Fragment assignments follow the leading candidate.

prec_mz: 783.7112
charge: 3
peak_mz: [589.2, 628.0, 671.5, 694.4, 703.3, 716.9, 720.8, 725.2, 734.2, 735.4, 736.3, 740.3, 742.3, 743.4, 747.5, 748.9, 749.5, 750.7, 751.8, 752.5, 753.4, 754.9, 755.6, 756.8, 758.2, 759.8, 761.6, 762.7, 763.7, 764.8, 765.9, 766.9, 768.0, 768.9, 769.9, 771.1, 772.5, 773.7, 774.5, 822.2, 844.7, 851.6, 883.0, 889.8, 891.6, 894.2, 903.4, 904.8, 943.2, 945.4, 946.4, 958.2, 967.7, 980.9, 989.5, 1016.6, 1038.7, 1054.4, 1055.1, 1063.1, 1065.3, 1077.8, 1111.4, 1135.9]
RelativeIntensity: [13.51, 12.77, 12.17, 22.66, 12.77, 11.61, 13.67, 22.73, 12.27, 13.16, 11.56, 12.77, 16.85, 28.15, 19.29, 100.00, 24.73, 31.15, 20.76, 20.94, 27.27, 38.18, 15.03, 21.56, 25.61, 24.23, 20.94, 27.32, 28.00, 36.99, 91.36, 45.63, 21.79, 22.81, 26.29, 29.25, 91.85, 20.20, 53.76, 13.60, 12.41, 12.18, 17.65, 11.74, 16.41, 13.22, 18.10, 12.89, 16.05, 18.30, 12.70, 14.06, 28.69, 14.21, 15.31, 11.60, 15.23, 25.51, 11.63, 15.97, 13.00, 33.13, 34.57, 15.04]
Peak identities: [(589.2, "y5+"), (1077.8, "y9+"), (750.7, "y13++"), (967.7, "y17++"), (1111.4, "y19++"), (945.4, "b16++")]
Rank 1: KPW[Trp->Kynurenin]EFTGPTSHPEYVEANQK
Certainty: fair
Observed mass: 2348.112 Da

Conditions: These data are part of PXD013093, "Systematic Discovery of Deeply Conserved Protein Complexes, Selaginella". This one is from Selaginella moellendorffii. Sample conditions: run type: fraction series; material: green tissue; extract: native protein extract, size exclusion chromatography; fraction: SEC fraction 05. Cleaved with trypsin. Acquisition was done on Orbitrap Fusion Lumos. Fragments were measured at unit resolution, so match them within 0.5 m/z.